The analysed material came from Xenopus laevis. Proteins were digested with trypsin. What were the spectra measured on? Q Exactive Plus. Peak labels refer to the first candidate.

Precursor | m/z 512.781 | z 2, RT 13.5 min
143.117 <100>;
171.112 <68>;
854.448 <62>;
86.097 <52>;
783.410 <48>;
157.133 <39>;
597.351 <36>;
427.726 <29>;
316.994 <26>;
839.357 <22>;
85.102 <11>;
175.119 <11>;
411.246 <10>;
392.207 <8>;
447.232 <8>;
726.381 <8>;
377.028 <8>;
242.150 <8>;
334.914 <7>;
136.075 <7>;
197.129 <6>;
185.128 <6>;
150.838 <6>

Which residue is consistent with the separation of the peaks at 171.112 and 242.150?
The residue mass of alanine (A) is 71.037, which matches the gap of 71.038.

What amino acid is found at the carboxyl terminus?
That is arginine (R).

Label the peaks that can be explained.
86.097	Imm-L/I
143.117	a2
157.133	int LA-CO
171.112	b2
175.119	y1
185.128	int LA
242.150	b3
392.207	y7 2+
411.246	y3
427.726	y8 2+
597.351	y5
783.410	y7
854.448	y8

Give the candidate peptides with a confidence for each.
GLAGESVHVR
Confidence: 99%

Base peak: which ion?
m/z 143.117 corresponds to a2, i.e. the first 2 residues (GL), charge 1+, minus CO.

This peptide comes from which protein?
EEF1A lysine methyltransferase 1 (EEF1AKMT1, A0A974DK54), residues 95 to 104.

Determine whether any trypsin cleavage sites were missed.
No missed cleavages.

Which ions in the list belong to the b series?
b2 and b3.